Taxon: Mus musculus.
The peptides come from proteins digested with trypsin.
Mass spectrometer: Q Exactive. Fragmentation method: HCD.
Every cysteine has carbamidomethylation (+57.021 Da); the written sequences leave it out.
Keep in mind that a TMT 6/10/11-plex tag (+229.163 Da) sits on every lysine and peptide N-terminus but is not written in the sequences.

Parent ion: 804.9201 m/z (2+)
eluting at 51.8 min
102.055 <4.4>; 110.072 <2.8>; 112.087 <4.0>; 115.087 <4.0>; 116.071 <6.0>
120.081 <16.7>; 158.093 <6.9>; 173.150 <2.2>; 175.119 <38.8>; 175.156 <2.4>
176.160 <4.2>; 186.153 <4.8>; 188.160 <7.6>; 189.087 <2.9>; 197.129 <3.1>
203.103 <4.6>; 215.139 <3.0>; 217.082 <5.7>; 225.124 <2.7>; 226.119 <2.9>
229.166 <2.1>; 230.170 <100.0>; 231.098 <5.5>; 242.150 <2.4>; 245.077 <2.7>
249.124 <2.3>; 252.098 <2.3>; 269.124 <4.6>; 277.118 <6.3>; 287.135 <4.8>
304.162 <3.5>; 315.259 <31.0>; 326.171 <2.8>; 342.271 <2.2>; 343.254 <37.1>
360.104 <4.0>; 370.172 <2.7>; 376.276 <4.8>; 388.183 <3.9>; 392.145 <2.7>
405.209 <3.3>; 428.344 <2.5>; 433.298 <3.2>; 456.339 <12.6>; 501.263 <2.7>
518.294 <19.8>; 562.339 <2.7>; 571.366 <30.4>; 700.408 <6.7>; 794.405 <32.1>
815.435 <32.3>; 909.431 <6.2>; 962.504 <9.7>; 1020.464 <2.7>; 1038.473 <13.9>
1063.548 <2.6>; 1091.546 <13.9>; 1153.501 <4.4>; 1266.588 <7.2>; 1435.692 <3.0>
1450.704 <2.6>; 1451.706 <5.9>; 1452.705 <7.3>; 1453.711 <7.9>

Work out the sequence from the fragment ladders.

The precursor ion (m/z 804.9201, charge 2+) has a neutral mass of 1607.826 Da.

y series read C-terminus first; origin at water plus a proton (19.018):
y1 175.119: +156.101 = R
y2 304.162: +129.043 = E
y3 405.209: +101.047 = T
y4 518.294: +113.085 = L/I
y6 794.405: +276.111 = possibly E + F
y7 909.431: +115.026 = D
y8 1038.473: +129.042 = E
y9 1153.501: +115.028 = D
y10 1266.588: +113.087 = L/I
Beyond the last y ion, up to the whole peptide (MH+): 342.24 = L/I with the terminal +229.16

With a proton (1.007) as the starting point, the b ladder from the N-terminus reads:
b1 343.254: +342.247 = L/I with the terminal +229.16
b2 456.339: +113.085 = L/I
b3 571.366: +115.027 = D
b4 700.408: +129.042 = E
b5 815.435: +115.027 = D
b6 962.504: +147.069 = F
b7 1091.546: +129.042 = E

Result: IIDEDFELTER, 1607.825 Da (calculated). Caveat: nothing in these steps tells L from I.

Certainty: confident
Interpreted peaks: 102.055 [imm(E)], 112.087 [imm(R-NH3)], 120.081 [imm(F)], 158.093 [y1-NH3], 175.119 [y1], 197.129 [LT-H2O internal], 203.103 [TE-CO internal], 215.139 [LT internal], 217.082 [DE-CO internal], 230.170 [whole tag], 231.098 [TE internal], 245.077 [DE internal], 249.124 [FE-CO internal], 277.118 [FE internal], 287.135 [y2-NH3], 304.162 [y2], 315.259 [a1], 343.254 [b1], 360.104 [DED internal], 388.183 [y3-NH3], 392.145 [EDF internal], 405.209 [y3], 428.344 [a2], 456.339 [b2], 501.263 [y4-NH3], 518.294 [y4], 571.366 [b3], 700.408 [b4], 794.405 [y6], 815.435 [b5], 909.431 [y7], 962.504 [b6], 1020.464 [y8-H2O], 1038.473 [y8], 1063.548 [a7], 1091.546 [b7], 1153.501 [y9], 1266.588 [y10]